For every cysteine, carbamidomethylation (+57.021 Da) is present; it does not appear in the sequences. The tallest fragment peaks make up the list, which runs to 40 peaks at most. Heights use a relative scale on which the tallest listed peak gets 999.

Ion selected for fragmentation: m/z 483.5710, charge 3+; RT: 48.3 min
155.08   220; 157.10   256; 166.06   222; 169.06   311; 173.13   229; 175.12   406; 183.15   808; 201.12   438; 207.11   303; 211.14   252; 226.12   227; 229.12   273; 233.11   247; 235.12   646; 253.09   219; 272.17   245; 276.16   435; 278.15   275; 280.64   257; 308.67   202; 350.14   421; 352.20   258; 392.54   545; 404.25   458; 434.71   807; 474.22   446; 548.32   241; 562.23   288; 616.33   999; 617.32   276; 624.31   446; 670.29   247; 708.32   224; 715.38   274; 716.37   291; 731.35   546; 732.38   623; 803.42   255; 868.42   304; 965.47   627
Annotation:
404.25,y_4+
616.33,y_6+
308.67,y_6++
731.35,y_7+
868.42,y_8+
434.71,y_8++
965.47,y_9+
392.54,y_11+++
169.06,b_2-H2O+
350.14,PHD internal
562.23,PHDPD internal
First choice: EGSPIPHDPDLGSK 90%
Modified residues: none; Elemental formula: C62H97N17O23; Monoisotopic mass: 1447.6943 Da; Error: -2.2 ppm; Explained intensity: 37%; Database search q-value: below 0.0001; Residues whose order the peaks leave open: E1-S3, P4-I5, P9-D10, L11-K14

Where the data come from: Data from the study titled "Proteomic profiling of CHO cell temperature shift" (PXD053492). Source organism: Cricetulus griseus. Conditions of this sample: strain: CHO-K1 (monoclonal antibody producing); material: cells; medium: SFM-II; treatment: 37 °C (no shift). The protein sample was treated with trypsin for digestion. MS2 spectra: HCD, acquired on Orbitrap Eclipse.